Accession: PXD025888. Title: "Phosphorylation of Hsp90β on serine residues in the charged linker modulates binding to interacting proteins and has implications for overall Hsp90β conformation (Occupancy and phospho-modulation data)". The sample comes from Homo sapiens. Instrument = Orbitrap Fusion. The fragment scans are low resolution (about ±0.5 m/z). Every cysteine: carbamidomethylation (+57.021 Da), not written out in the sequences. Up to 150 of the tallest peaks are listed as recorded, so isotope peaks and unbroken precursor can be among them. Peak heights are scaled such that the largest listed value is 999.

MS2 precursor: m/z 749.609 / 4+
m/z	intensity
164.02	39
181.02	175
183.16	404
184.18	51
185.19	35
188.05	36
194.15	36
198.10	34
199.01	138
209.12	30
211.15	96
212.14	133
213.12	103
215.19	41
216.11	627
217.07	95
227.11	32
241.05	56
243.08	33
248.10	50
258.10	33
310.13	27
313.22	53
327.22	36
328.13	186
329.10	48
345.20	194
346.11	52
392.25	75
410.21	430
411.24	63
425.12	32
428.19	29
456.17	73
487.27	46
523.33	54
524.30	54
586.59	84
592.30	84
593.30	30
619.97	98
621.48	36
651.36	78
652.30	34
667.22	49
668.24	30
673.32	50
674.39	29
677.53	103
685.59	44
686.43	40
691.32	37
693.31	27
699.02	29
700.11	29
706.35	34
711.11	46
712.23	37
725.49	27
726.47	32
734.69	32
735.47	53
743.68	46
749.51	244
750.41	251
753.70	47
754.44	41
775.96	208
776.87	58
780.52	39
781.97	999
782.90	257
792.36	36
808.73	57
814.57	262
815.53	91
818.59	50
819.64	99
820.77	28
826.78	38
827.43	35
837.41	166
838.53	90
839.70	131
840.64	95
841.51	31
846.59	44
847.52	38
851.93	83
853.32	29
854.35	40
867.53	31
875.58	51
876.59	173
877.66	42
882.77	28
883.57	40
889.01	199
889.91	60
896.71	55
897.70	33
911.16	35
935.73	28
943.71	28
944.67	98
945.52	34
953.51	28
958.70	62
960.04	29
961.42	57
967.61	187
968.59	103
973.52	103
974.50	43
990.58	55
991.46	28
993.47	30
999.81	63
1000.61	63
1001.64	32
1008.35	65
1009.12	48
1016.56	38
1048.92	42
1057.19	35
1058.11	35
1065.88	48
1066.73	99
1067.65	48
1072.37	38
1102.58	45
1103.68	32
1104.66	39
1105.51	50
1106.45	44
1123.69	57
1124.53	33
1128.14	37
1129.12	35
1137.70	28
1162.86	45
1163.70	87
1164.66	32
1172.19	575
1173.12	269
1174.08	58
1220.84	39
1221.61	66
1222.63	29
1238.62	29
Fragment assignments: 212.14 (y2), 313.22 (y3), 410.21 (y4), 523.33 (y5), 651.36 (y7), 837.41 (y9), 973.52 (y10), 1102.58 (y11), 1238.62 (y12), 619.97 (y12++), 677.53 (y13++), 814.57 (y22+++), 216.11 (b2), 345.20 (b3), 392.25 (y4-H2O), 876.59 (y17-H3PO4++), 944.67 (y18-H3PO4++), 198.10 (b2-H2O), 199.01 (b2-NH3), 328.13 (b3-NH3), 188.05 (a2), 781.97 (y21+++ or y22-H3PO4+++), 1172.19 (y22-H3PO4++ or y21++), 411.24 (y4 iso1), 838.53 (y9 iso1), 974.50 (y10 iso1), 1103.68 (y11 iso1)
Best hit: SQEPIPDDQK(+8)VS(ph)DDDK(+8)EK(+8)GEGALPTGK(+8)
Est. probability: 0.99
Mods: a heavy SILAC label on K10, phosphorylation on S12, a heavy SILAC label on K16, a heavy SILAC label on K18 and a heavy SILAC label on K27
Chemical formula: C96[13C]24H196N25[15N]8O52P
Cleavages seen: 13 of 26
Protein's organism: Homo sapiens
Order taken from the database: S1-Q2, P4-I5, P6-D14, G19-E20, G21-A22, G26-K27